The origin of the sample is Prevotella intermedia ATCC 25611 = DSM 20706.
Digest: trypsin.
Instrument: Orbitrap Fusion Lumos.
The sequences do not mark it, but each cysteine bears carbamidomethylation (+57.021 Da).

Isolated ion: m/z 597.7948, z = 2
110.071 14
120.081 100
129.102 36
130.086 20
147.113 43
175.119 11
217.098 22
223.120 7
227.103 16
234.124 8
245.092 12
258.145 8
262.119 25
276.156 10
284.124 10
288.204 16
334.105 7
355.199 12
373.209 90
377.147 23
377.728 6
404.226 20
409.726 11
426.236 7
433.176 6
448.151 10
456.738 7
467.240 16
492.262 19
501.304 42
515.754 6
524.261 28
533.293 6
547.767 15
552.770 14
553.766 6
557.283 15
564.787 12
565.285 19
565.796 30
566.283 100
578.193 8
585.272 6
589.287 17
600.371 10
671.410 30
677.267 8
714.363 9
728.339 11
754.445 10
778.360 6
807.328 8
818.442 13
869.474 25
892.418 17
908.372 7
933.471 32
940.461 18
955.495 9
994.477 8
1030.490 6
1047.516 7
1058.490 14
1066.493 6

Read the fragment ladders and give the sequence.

Precursor at m/z 597.7948 and 2+, hence neutral mass 1193.575 Da.

With water plus a proton (19.018) as the starting point, the y ladder from the C-terminus reads:
y1 147.113: +128.095 = K
y2 276.156: +129.043 = E
y3 373.209: +97.053 = P
y4 501.304: +128.095 = K
y5 600.371: +99.067 = V
y6 671.410: +71.039 = A
y7 818.442: +147.032 = M(+15.99)
y8 933.471: +115.029 = D
y9 1047.516: +114.045 = N
The whole peptide (MH+) lies 147.07 above the last y ion, matching F

b ladder (N-terminus first), start = proton (1.007):
b2 262.119: +261.112 = a gap that may be F + N (this step gives no order)
b3 377.147: +115.028 = D

Peptide: FNDM[Oxidation]AVKPEK | calculated mass: 1193.575 Da.

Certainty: 0.99
Annotated peaks: 120.08 imm F | 129.10 y1-H2O | 130.09 y1-NH3 | 147.11 y1 | 227.10 int PE | 234.12 a2 | 245.09 b2-NH3 | 258.15 y2-H2O | 262.12 b2 | 276.16 y2 | 334.11 int DM[Oxidation]A | 355.20 y3-H2O | 373.21 y3 | 377.15 b3 | 377.73 y7-CH4SO++ | 409.73 y7++ | 433.18 int DM[Oxidation]AV | 448.15 int NDM[Oxidation]A | 467.24 y8++ | 492.26 y9-CH4SO++ | 501.30 y4 | 524.26 y9++ | 565.80 prec-CH4SO++ | 578.19 b5-NH3 | 589.29 prec-NH3++ | 600.37 y5 | 671.41 y6 | 677.27 b6-NH3 | 754.45 y7-CH4SO | 818.44 y7 | 869.47 y8-CH4SO | 933.47 y8 | 1030.49 y9-NH3 | 1047.52 y9